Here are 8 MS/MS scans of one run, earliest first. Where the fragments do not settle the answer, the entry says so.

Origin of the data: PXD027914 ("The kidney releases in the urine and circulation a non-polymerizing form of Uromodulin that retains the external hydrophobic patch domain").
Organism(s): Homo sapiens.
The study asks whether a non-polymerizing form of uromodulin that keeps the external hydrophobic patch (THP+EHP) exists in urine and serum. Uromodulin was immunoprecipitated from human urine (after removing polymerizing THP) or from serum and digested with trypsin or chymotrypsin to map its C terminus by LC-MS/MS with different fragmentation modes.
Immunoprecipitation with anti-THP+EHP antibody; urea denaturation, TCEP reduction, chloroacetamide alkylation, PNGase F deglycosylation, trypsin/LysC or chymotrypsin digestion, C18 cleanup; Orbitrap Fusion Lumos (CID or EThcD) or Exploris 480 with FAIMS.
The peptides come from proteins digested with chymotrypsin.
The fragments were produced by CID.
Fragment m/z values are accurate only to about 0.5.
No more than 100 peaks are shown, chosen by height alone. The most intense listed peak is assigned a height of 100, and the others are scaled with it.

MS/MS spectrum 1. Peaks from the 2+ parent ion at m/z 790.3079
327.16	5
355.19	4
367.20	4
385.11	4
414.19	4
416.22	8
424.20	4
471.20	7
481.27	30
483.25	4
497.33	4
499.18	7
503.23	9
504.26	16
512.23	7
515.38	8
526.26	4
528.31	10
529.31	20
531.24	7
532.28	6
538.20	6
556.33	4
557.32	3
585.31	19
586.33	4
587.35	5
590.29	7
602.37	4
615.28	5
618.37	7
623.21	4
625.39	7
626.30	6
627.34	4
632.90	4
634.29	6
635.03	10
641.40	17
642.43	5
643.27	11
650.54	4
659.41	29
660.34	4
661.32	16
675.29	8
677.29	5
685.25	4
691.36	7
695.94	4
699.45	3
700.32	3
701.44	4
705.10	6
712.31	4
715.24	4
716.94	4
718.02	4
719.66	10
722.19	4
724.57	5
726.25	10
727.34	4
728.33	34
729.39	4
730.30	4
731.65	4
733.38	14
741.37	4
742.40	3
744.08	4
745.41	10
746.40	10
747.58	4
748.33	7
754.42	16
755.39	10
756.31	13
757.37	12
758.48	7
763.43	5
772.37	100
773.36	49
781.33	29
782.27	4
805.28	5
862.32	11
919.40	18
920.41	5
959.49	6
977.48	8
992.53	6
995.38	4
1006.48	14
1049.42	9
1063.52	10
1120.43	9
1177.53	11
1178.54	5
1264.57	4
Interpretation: GGGSGSGGGSGGGYGGGSGGGH (prob. 99%)
Peak assignments: 327.16 y4, 414.19 y5, 471.20 y6, 528.31 y7, 585.31 y8, 748.33 y9, 862.32 y11, 919.40 y12, 1006.48 y13, 1063.52 y14, 1120.43 y15, 1177.53 y16, 1264.57 y17, 733.38 y20^2+, 661.32 b10, 995.38 b14, 385.11 b6-H2O, 499.18 b8-H2O, 556.33 b9-H2O, 643.27 b10-H2O, 700.32 b11-H2O, 977.48 b14-H2O, 781.33 parent-H2O^2+, 586.33 y8 isotope, 920.41 y12 isotope, 1178.54 y16 isotope

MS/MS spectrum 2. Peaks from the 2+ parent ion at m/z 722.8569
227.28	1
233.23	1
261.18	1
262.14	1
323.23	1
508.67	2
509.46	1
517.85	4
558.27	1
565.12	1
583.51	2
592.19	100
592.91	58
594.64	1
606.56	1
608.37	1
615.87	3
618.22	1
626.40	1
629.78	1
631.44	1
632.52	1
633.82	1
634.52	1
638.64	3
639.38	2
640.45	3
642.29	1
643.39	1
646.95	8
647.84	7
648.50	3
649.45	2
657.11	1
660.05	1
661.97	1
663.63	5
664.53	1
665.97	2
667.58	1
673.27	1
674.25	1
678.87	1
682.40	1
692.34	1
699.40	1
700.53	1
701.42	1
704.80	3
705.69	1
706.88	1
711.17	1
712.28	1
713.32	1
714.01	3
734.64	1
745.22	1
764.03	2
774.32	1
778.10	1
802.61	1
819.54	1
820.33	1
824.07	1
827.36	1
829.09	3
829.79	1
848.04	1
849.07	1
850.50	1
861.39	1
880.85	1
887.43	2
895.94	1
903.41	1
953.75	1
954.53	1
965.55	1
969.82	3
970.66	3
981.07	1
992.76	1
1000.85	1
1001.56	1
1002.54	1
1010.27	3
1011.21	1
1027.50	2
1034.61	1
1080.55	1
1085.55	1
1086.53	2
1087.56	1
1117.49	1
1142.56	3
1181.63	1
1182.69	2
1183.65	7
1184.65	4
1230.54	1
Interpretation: C(cam)TPPTGINKTNIE (prob. 85%)
Peak assignments: 1183.65 y11, 592.19 y11^2+, 714.01 parent-H2O^2+

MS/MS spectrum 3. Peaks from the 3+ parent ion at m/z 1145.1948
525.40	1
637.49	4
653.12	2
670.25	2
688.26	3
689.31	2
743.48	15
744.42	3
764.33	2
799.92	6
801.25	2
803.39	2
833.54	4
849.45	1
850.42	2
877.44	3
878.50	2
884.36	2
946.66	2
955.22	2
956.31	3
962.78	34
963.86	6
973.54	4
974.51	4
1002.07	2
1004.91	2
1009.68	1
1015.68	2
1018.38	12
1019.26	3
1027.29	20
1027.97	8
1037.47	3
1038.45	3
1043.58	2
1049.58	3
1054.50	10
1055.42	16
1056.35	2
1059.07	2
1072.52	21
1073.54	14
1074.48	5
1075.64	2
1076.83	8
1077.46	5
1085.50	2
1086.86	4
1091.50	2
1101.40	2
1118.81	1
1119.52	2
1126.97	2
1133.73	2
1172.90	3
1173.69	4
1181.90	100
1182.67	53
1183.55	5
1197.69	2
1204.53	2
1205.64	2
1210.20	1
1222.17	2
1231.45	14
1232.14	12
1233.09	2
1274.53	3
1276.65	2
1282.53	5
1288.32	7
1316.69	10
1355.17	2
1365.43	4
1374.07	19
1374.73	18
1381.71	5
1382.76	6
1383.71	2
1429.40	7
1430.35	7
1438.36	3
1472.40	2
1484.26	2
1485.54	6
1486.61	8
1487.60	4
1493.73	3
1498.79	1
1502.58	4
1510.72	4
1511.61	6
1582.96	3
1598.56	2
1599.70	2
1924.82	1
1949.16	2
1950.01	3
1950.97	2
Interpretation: ASIC(cam)QQN(deam)GLVPIVEPEVIPDGDHDLEHC(cam)QY (prob. 80%)
Peak assignments: 1101.40 y8, 637.49 y10^2+, 1485.54 y12, 743.48 y12^2+, 799.92 y13^2+, 962.78 y16^2+, 1027.29 y17^2+, 1181.90 y20^2+, 1231.45 y21^2+, 1374.07 y24^2+, 688.26 b6, 803.39 b7, 973.54 b9, 1072.52 b10, 1282.53 b12, 1381.71 b13, 1510.72 b14, 1949.16 b18, 670.25 b6-H2O, 1054.50 b10-H2O, 1055.42 b10-NH3, 1018.38 y17-NH3^2+ or y17-H2O^2+, 689.31 b6 isotope, 1056.35 b10-NH3 isotope, 1073.54 b10 isotope, 1950.01 b18 isotope

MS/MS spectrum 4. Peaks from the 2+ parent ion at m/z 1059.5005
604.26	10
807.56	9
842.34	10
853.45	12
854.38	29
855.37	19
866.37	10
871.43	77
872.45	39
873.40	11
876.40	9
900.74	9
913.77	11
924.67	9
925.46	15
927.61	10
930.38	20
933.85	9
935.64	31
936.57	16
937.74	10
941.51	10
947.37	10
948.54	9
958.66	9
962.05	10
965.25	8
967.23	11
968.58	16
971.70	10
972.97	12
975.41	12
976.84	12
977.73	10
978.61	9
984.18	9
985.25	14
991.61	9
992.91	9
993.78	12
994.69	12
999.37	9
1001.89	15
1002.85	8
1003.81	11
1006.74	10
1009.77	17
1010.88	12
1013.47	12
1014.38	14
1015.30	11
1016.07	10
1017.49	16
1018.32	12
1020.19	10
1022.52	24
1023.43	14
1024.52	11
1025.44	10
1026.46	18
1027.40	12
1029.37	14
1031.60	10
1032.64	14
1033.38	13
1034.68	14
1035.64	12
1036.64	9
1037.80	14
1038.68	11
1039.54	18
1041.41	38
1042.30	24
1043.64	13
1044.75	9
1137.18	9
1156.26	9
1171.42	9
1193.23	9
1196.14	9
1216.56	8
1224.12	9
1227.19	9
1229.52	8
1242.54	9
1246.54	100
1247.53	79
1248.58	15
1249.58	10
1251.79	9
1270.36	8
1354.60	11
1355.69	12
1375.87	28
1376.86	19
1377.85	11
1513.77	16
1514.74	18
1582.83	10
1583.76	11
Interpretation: TQLM(ox)NPGLPDSALDINEC(cam)L with an M+1 precursor (prob. 85%)
Peak assignments: 876.40 y7, 947.37 y8, 1034.68 y9, 1246.54 y11, 1513.77 y14, 604.26 b5, 871.43 b8, 968.58 b9, 1354.60 b13, 1582.83 b15, 853.45 b8-H2O, 854.38 b8-NH3, 855.37 b8-NH3 isotope, 872.45 b8 isotope, 1035.64 y9 isotope, 1247.53 y11 isotope, 1355.69 b13 isotope, 1514.74 y14 isotope, 1583.76 b15 isotope

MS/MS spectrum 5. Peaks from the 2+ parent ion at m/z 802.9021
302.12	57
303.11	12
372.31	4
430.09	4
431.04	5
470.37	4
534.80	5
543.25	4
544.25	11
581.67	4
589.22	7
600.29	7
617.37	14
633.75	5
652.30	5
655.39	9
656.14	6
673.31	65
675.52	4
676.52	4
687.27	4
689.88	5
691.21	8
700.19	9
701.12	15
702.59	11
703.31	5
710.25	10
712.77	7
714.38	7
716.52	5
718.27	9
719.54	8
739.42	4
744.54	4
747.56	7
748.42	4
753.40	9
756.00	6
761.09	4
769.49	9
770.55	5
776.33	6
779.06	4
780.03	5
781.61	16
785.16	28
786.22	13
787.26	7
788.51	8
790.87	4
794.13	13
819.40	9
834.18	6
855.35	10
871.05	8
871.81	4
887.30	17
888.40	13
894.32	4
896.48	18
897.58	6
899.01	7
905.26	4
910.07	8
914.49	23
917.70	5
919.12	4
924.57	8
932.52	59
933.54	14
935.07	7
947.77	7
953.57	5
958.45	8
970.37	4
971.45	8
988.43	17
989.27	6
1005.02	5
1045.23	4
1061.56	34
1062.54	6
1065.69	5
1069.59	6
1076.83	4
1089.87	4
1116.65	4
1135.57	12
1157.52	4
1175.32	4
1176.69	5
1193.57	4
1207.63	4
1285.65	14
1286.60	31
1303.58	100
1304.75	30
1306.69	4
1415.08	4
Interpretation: IIGGEFTTIENQPW (prob. 99%)
Peak assignments: 302.12 y2, 544.25 y4, 673.31 y5, 887.30 y7, 988.43 y8, 1135.57 y9, 470.37 b5, 617.37 b6, 718.27 b7, 819.40 b8, 932.52 b9, 1061.56 b10, 1303.58 b12, 970.37 y8-H2O, 971.45 y8-NH3, 914.49 b9-H2O, 1157.52 b11-H2O, 1285.65 b12-H2O, 1286.60 b12-NH3, 794.13 parent-H2O^2+, 933.54 b9 isotope, 989.27 y8 isotope, 1062.54 b10 isotope, 1304.75 b12 isotope

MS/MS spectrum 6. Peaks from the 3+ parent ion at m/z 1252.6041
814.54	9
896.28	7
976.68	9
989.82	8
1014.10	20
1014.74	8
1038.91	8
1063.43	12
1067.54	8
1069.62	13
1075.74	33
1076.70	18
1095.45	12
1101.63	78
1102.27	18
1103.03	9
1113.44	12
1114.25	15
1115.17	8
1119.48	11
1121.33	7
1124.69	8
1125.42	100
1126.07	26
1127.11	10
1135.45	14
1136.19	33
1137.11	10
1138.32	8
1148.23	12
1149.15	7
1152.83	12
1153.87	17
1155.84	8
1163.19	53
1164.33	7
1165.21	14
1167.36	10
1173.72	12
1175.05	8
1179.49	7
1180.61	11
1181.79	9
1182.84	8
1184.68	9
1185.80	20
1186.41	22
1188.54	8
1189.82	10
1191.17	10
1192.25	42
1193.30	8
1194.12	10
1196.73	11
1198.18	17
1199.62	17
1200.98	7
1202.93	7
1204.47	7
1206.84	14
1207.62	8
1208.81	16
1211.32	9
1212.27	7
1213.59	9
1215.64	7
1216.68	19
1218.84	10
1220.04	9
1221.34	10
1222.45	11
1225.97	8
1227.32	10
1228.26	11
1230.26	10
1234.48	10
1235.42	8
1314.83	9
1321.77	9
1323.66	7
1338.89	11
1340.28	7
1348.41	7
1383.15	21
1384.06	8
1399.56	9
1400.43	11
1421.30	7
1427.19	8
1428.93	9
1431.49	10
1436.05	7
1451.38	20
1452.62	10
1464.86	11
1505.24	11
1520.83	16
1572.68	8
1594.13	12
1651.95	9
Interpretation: TRAQELDALDN(deam)SHPIEVSVGHPSEVDEIFDAISY with an M+1 precursor (prob. 60%) or TRAQELDALDNSHPIEVSVGHPSEVDEIFDAISY with an M+2 precursor (prob. 15%)
Either deamidation, or the instrument picked a heavier isotope.
Peak assignments for the first candidate: 1321.77 y24^2+, 814.54 b7, 1113.44 b10, 989.82 b18^2+, 1067.54 b20^2+, 1136.19 b21^2+, 1184.68 b22^2+, 1228.26 b23^2+, 1520.83 b28^2+, 1651.95 b30^2+, 1101.63 b30^3+, 1125.42 b31^3+, 1163.19 b32^3+, 1192.25 b33^3+

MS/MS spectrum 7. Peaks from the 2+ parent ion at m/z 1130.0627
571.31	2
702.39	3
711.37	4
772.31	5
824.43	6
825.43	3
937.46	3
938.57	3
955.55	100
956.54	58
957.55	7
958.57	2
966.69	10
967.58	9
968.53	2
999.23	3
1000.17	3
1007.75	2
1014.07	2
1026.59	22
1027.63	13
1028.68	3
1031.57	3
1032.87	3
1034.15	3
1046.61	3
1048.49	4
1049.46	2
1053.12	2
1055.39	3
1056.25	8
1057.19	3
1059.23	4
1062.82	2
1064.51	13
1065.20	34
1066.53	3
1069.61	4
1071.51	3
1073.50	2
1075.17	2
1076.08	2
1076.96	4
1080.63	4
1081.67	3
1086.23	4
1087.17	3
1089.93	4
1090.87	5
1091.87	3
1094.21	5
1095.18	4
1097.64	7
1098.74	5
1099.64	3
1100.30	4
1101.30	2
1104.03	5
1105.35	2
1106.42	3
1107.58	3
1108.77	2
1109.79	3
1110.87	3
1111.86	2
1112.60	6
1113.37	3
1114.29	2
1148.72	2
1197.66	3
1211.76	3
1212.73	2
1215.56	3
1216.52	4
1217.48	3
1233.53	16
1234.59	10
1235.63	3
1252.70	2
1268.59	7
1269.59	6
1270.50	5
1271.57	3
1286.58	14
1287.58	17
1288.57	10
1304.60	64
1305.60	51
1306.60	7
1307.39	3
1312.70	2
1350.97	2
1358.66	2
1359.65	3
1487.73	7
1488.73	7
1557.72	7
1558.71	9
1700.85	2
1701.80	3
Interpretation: VSTGDVNVEM(ox)NAAPGVDLTQLL (prob. 90%)
Peak assignments: 702.39 y6, 955.55 y9, 1026.59 y10, 1097.64 y11, 1211.76 y12, 1358.66 y13, 1487.73 y14, 1700.85 y16, 772.31 b8, 1048.49 b10, 1233.53 b12, 1304.60 b13, 1557.72 b16, 938.57 y9-NH3, 1080.63 y11-NH3, 1215.56 b12-H2O, 1216.52 b12-NH3, 1286.58 b13-H2O, 1287.58 b13-NH3, 956.54 y9 isotope, 1027.63 y10 isotope, 1049.46 b10 isotope, 1098.74 y11 isotope, 1212.73 y12 isotope, 1217.48 b12-NH3 isotope, 1234.59 b12 isotope, 1288.57 b13-NH3 isotope, 1305.60 b13 isotope, 1488.73 y14 isotope, 1701.80 y16 isotope

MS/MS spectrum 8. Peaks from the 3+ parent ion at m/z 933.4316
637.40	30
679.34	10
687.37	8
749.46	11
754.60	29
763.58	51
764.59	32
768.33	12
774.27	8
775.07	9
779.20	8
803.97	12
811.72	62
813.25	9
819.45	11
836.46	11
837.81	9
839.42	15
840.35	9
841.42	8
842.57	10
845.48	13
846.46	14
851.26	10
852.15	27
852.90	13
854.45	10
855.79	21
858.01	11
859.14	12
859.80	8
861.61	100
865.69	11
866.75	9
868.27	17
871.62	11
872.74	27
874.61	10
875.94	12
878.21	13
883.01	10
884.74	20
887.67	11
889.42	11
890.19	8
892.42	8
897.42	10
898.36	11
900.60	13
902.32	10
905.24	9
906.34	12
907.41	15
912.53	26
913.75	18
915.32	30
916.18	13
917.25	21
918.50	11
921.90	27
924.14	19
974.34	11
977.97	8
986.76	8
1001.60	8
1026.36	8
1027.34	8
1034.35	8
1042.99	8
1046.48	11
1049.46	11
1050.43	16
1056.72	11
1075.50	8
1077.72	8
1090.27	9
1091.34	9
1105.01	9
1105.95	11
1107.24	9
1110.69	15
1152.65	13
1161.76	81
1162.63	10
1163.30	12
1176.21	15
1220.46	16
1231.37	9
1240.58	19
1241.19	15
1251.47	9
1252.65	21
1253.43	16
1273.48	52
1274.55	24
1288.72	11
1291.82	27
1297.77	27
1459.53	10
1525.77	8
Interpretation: DTPYPLPKSDQIGLPDFNAGAMENW and a sodium ion in place of a proton (+21.982 Da), position not fixed by the fragments (prob. 90%)
Peak assignments: 892.42 y8, 1273.48 y11, 1056.72 y19^2+, 1161.76 y21^2+, 1291.82 y23^2+, 687.37 b6, 912.53 b8, 1525.77 b14, 763.58 b14^2+, 811.72 b15^2+, 1046.48 b19^2+, 1075.50 b20^2+, 1110.69 b21^2+, 1240.58 b23^2+, 1297.77 b24^2+, 1176.21 b22^2+ or y10, 1274.55 y11 isotope